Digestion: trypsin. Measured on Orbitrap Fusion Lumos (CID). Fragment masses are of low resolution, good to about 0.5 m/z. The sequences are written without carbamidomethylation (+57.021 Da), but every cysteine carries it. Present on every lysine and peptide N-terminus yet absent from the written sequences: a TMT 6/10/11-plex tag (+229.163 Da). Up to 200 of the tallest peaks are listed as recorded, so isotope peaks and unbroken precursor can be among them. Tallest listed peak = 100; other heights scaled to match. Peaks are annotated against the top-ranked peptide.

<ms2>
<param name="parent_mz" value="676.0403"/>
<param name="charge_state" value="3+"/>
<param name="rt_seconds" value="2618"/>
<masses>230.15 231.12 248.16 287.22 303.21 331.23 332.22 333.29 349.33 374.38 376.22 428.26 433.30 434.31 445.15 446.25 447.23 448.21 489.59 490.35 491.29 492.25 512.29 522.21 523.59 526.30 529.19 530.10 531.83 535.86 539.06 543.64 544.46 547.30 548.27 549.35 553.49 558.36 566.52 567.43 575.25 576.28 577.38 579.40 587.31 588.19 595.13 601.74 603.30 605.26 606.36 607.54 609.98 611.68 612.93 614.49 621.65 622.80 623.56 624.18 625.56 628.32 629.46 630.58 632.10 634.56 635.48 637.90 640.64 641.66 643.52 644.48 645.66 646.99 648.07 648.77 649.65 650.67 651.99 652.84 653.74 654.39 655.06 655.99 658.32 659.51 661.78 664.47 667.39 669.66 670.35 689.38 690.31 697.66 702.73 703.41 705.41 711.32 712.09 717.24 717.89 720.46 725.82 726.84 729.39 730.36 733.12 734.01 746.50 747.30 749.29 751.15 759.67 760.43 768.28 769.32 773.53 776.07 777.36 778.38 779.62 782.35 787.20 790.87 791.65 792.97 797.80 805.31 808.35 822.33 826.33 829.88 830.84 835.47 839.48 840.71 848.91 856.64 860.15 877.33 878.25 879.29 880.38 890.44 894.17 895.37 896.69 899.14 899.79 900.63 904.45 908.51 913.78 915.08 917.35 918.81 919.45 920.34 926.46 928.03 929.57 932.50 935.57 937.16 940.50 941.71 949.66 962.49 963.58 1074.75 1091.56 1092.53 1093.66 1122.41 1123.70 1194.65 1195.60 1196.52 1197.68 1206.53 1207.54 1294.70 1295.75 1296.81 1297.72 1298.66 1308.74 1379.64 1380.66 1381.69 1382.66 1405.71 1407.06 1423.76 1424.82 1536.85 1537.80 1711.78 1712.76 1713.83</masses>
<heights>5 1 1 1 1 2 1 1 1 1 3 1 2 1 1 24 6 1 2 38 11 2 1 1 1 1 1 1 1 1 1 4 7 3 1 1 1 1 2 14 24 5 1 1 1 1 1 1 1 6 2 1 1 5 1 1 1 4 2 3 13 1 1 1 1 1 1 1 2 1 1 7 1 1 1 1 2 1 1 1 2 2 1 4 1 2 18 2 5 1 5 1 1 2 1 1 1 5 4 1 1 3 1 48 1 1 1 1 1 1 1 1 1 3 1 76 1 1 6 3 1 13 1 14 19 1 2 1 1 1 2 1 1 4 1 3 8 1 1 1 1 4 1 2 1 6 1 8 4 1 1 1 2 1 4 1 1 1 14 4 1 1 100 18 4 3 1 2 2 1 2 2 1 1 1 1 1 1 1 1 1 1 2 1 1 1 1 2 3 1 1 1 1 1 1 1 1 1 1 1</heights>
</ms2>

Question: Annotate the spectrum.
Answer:
* 376.22 = y1
* 490.35 = y3
* 605.26 = y4
* 777.36 = y6
* 940.50 = y7
* 649.65 = y8++
* 726.84 = y10++
* 790.87 = y11++
* 848.91 = y12++
* 446.25 = b2
* 575.25 = b3
* 625.56 = b7++
* 769.32 = b10++
* 654.39 = b4-H2O
* 547.30 = a3
* 782.35 = y11-NH3++ or y11-H2O++
* 447.23 = b2 M+1
* 491.29 = y3 M+1
* 576.28 = b3 M+1
* 606.36 = y4 M+1
* 778.38 = y6 M+1

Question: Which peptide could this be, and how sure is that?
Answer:
- TDEPGKYTADGGK, probability 99%

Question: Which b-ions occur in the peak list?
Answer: b2, b3, b7 and b10.